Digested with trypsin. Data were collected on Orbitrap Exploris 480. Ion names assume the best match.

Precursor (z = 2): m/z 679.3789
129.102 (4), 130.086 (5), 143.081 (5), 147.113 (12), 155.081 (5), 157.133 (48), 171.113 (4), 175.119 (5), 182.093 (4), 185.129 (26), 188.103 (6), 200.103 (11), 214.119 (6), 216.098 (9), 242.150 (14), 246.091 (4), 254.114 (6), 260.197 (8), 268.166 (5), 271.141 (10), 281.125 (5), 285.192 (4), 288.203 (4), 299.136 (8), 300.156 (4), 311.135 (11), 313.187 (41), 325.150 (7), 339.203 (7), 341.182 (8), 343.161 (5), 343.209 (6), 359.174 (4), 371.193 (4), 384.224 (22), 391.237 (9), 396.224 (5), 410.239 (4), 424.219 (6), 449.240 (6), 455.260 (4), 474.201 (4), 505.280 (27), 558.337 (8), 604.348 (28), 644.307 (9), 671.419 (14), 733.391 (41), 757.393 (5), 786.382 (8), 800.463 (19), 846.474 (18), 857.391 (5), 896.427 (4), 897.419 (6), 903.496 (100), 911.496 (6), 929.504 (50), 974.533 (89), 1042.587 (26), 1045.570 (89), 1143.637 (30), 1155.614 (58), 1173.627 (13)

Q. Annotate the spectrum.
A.
147.11,y(1) +K
260.20,y(2) +I
391.24,y(3) +M
505.28,y(4) +N
604.35,y(5) +V
733.39,y(6) +E
846.47,y(7) +L
903.50,y(8) +G
974.53,y(9) +A
1045.57,y(10) +A
1173.63,y(11) +Q
185.13,b(2) +AL
313.19,b(3) +Q
384.22,b(4) +A
455.26,b(5) +A
129.10,y(1)-H2O
130.09,y(1)-NH3
1155.61,y(11)-H2O
157.13,a(2)
285.19,a(3)
143.08,int. AA
171.11,int. GL
200.10,int. QA
214.12,int. VN
242.15,int. LQ
246.09,int. NM
271.14,int. QAA
300.16,int. GLE
325.15,int. EVN-H2O
343.16,int. EVN
359.17,int. NMI
371.19,int. AGLE
474.20,int. EVNM

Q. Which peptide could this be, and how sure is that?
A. ALQAAGLEVNMIK, 0.99

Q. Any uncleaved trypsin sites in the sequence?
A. No.

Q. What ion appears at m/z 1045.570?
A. It is y(10) at m/z 1045.570: the last 10 residues (AAGLEVNMIK), charge 1+.